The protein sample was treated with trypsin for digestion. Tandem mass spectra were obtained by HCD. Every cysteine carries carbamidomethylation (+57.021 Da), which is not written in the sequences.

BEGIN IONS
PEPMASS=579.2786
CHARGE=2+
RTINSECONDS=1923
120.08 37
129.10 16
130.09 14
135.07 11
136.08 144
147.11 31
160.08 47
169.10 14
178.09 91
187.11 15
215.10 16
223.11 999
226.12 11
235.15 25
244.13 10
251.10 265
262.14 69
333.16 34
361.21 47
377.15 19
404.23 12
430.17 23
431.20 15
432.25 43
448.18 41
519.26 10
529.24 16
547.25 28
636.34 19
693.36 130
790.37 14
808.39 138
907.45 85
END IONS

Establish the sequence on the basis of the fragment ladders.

The precursor at m/z 579.2786, charge 2+, has a neutral mass of 1156.543 Da.

Start at 19.018 (water plus a proton) and follow the y series from the C-terminus:
y1 147.11: +128.09 = K
y2 262.14: +115.03 = D
y3 361.21: +99.07 = V
y4 432.25: +71.04 = A
y6 636.34: +204.09 = a gap that fits F + G (order open)
y7 693.36: +57.02 = G
y8 808.39: +115.03 = possibly D
y9 907.45: +99.06 = V
The whole peptide (MH+) lies 250.10 above the last y ion, matching a gap that fits S + Y (order open)

The steps fix [250.10 Da]V[115.03 Da]G[204.09 Da]AVDK, where a mass stands for residues that they leave open.

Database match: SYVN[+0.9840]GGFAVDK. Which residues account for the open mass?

Gap 250.10 -> SY (250.095)
Gap 115.03 -> N[+0.9840] (115.027)
Gap 204.09 -> GF (204.090)
Calculated mass 1156.540 Da; observed 1156.543 Da.

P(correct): 99%
Annotation: 120.08 imm F, 129.10 y1-H2O+, 130.09 y1-NH3+, 136.08 imm Y, 147.11 y1+, 187.11 internal VN[+0.9840]-CO, 215.10 internal VN[+0.9840], 223.11 a2+, 244.13 y2-H2O+, 251.10 b2+, 262.14 y2+, 333.16 internal GGFA, 361.21 y3+, 377.15 internal N[+0.9840]GGF, 432.25 y4+, 636.34 y6+, 693.36 y7+, 790.37 y8-H2O+, 808.39 y8+, 907.45 y9+